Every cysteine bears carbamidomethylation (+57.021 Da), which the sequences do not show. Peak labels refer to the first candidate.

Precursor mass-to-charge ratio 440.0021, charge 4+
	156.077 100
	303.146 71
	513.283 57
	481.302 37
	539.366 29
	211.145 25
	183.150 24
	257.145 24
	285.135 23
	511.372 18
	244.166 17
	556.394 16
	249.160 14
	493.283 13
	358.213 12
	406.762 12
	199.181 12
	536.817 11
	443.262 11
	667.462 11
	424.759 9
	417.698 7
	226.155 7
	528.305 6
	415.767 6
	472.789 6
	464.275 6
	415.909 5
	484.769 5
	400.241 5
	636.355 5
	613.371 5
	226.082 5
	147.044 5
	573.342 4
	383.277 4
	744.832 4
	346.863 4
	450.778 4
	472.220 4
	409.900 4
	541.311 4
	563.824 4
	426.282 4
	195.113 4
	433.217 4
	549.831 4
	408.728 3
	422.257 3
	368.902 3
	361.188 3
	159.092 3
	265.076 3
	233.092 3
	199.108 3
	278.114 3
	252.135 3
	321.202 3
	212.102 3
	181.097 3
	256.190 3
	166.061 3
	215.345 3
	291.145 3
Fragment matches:
156.077,y1
303.146,y2
513.283,y4
257.145,y4^2
383.277,b3
539.366,b5
667.462,b6
415.767,b7^2
472.789,b8^2
536.817,b9^2
358.213,b9^3
285.135,y2-18
406.762,b7-18^2
464.275,b8-17^2
528.305,b9-17^2
563.824,b10-17^2
199.181,a2
511.372,a5
181.097,internal-TP-18
183.150,internal-PI-28
199.108,internal-TP
211.145,internal-PI
278.114,internal-YN
426.282,internal-IRGV
Ranked matches:
  IIRGVKYNQATPIFH (prob. 99%)
PTMs: none
Theoretical neutral mass: 1755.9784 Da
Precursor error: +0.5 ppm
Explained intensity: 66%
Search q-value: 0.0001
Order not shown by the fragments: I1-R3, G4-V5, A10-T11, P12-I13

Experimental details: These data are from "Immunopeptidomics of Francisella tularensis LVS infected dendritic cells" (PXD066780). Was there a digestion step? No, the peptides were measured without protease treatment. Spectra were acquired on Q Exactive.